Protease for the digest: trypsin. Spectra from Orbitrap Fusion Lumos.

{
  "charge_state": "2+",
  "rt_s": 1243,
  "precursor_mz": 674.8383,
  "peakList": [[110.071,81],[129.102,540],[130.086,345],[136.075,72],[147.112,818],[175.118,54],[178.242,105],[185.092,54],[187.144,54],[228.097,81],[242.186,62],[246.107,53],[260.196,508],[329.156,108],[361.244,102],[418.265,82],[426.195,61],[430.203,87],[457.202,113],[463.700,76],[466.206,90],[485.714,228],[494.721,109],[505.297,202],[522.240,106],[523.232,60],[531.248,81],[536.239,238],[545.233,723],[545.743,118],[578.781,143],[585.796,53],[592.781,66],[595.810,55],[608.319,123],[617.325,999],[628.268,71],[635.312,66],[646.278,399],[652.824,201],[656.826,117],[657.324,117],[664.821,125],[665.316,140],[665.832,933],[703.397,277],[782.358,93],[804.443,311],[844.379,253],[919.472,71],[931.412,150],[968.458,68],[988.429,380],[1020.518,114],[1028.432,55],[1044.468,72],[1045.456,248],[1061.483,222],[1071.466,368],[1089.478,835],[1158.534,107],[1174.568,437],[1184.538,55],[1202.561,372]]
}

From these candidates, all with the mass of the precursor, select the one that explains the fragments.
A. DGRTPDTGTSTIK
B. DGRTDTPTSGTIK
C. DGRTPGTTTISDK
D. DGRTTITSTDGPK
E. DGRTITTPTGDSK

It's B: DGRTDTPTSGTIK.

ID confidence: confident
Fragment annotation:
617.325  y12++
665.832  prec-H2O++
1089.478  b11
147.112  y1
545.233  b5
129.102  y1-H2O
260.196  y2
1174.568  a12
646.278  b6
988.429  b10
1202.561  b12
1071.466  b11-H2O
130.086  y1-NH3
804.443  y8
703.397  y7
844.379  b8
536.239  b11-H2O++
485.714  b10-H2O++
1061.483  a11
505.297  y5
931.412  b9
608.319  y12-H2O++
1020.518  y10
457.202  b9-H2O++
494.721  b10++
329.156  b3
361.244  y3
466.206  b9++
430.203  b4
418.265  y4
228.097  int(TSG-H2O)
919.472  y9
628.268  b6-H2O
592.781  b12-H2O++
242.186  y2-H2O
246.107  int(TSG)